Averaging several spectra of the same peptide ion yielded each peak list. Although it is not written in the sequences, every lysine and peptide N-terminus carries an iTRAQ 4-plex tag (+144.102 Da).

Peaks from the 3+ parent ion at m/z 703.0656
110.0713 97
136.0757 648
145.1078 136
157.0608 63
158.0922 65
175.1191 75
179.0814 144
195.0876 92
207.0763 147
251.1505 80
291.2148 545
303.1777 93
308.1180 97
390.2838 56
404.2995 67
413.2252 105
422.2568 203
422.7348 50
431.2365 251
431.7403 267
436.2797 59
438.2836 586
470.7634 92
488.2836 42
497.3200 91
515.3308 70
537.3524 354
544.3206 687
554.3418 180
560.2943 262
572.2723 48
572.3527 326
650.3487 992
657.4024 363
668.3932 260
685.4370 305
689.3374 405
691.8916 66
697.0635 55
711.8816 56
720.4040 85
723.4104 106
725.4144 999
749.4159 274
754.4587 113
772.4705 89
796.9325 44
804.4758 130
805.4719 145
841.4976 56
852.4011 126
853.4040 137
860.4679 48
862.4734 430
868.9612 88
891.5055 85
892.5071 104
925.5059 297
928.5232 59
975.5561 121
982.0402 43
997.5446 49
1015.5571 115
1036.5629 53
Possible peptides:
1) ILGSGISSSSVLHGMVFK, 0.99
Modifications: only the fixed ones
Calculated mass: 2106.1751 Da
Order taken from the database: G3-S4, S8-V11
What each peak is: 110.07 (imm(H)); 145.11 (whole tag); 195.09 (int(HG)); 251.15 (int(LH)); 291.21 (y1+); 431.74 (y6++); 438.28 (y2+); 488.28 (y7++); 497.32 (b4-H2O+); 515.33 (b4+); 537.35 (y3+); 554.34 (b5-H2O+); 572.35 (b5+); 668.39 (y4+); 685.44 (b6+); 691.89 (b13++); 697.06 (precursor-H2O+++); 711.88 (y12++); 720.40 (b14++); 725.41 (y5+); 754.46 (b7-H2O+); 772.47 (b7+); 796.93 (y14++); 841.50 (b8-H2O+); 862.47 (y6+); 868.96 (y16++); 925.51 (y17++); 928.52 (b9-H2O+); 975.56 (y7+); 1015.56 (b10-H2O+)

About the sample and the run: The sample material stems from Plasmodium falciparum. Fragmented using HCD.